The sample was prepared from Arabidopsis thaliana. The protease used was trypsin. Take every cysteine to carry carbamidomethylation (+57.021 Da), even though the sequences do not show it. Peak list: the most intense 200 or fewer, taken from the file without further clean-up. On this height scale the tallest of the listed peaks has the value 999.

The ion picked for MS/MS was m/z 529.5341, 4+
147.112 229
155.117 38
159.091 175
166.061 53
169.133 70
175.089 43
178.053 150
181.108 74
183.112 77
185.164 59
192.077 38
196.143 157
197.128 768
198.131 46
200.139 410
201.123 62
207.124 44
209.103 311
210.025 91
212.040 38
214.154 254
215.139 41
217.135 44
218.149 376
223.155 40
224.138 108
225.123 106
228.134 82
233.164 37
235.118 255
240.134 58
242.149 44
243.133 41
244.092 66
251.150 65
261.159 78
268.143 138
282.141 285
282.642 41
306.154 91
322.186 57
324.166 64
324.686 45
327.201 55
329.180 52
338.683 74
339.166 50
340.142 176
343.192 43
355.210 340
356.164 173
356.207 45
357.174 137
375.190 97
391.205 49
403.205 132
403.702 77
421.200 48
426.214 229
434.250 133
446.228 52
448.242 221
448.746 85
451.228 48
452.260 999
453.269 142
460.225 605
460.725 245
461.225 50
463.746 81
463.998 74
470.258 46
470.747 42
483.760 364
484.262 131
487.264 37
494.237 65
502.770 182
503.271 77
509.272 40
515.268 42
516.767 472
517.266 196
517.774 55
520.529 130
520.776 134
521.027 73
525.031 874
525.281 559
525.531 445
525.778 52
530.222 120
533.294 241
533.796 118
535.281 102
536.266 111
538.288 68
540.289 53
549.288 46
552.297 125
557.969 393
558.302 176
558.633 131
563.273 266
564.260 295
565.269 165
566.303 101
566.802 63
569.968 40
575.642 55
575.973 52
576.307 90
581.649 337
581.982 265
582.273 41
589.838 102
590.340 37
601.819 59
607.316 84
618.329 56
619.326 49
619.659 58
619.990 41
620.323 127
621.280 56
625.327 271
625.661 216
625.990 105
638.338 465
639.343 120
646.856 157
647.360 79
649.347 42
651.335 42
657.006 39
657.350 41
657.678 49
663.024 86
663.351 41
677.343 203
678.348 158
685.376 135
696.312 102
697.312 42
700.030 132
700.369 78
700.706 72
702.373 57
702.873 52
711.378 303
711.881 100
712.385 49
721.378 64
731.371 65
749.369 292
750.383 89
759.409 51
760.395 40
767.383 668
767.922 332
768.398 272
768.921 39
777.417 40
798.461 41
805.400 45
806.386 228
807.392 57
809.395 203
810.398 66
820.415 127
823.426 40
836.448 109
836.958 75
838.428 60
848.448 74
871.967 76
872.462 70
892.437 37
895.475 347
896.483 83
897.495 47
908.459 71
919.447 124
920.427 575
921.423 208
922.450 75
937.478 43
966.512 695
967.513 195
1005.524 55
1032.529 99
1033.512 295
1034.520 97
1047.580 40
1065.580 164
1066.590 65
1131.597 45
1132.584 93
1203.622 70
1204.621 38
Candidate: QLMAHLENLVAKEWPHAK
How sure: 99%
Modifications: none | Mass error: -1.0 ppm | Explained intensity: 73% | Backbone bonds with an ion: 17 of 17
Interpreted peaks: y1 at 147.112 | imm W at 159.091 | internal AH-CO at 181.108 | y2-H2O at 200.139 | y2-NH3 at 201.123 | internal PH-CO at 207.124 | internal AH at 209.103 | a2 at 214.154 | internal LE-CO at 215.139 | y2 at 218.149 | internal HL-CO at 223.155 | b2-H2O at 224.138 | b2-NH3 at 225.123 | internal NL at 228.134 | internal PH at 235.118 | b2 at 242.149 | internal LE at 243.133 | internal EN at 244.092 | internal HL at 251.150 | b5-H2O^2 at 282.141 | b5-H2O^2 isotope at 282.642 | internal PHA at 306.154 | internal AHL at 322.186 | internal NLV at 327.201 | internal AKE at 329.180 | b6-H2O^2 at 338.683 | internal LEN-H2O at 339.166 | internal MAH at 340.142 | y3 at 355.210 | b3-NH3 at 356.164 | internal LEN at 357.174 | y6-H2O^2 at 375.190 | b7-H2O^2 at 403.205 | internal WPH at 421.200 | b4-H2O at 426.214 | y4-H2O at 434.250 | y7^2 at 448.242 | y7^2 isotope at 448.746 | internal AHLE at 451.228 | y4 at 452.260 | b8-H2O^2 at 460.225 | b8-H2O^2 isotope at 460.725 | b8-H2O^2 2nd isotope at 461.225 | internal LENL at 470.258 | y8^2 at 483.760 | y8^2 isotope at 484.262 | internal HLEN at 494.237 | b9-H2O^2 at 516.767 | b9-H2O^2 isotope at 517.266 | parent-H2O^4 at 525.031 | parent-NH3^4 at 525.281 | parent-NH3^4 isotope at 525.531 | parent-NH3^4 2nd isotope at 525.778 | y9^2 at 533.294 | y9^2 isotope at 533.796 | y14^3 at 557.969 | y14^3 isotope at 558.302 | y14^3 2nd isotope at 558.633 | b5-H2O at 563.273 | b5-NH3 at 564.260 | b10-H2O^2 at 566.303 | b10-H2O^2 isotope at 566.802 | y15^3 at 581.649 | y15^3 isotope at 581.982 | y10^2 at 589.838 | y10^2 isotope at 590.340 | b11-H2O^2 at 601.819 | y16^3 at 625.327 | y16^3 isotope at 625.661 | y16^3 2nd isotope at 625.990 | y5 at 638.338 | y5 isotope at 639.343 | y11^2 at 646.856 | y11^2 isotope at 647.360 | b17^3 at 657.006 | y17^3 at 663.024 | b6-NH3 at 677.343 | b6-NH3 isotope at 678.348 | y12-H2O^2 at 702.373 | y12-H2O^2 isotope at 702.873 | y12^2 at 711.378 | y12^2 isotope at 711.881 | y12^2 2nd isotope at 712.385 | y6-H2O at 749.369 | y13-NH3^2 at 759.409 | y6 at 767.383 | y13^2 at 767.922 | b7-H2O at 805.400 | b7-NH3 at 806.386 | b7-NH3 isotope at 807.392 | y14^2 at 836.448 | y15^2 at 871.967 | y15^2 isotope at 872.462 | y7 at 895.475 | y7 isotope at 896.483 | b8-H2O at 919.447 | b8-NH3 at 920.427 | b8-NH3 isotope at 921.423 | y8 at 966.512 | y8 isotope at 967.513 | b9-H2O at 1032.529 | b9-NH3 at 1033.512 | b9-NH3 isotope at 1034.520 | y9 at 1065.580 | y9 isotope at 1066.590 | b10-H2O at 1131.597 | b10-NH3 at 1132.584 | b11-NH3 at 1203.622 | b11-NH3 isotope at 1204.621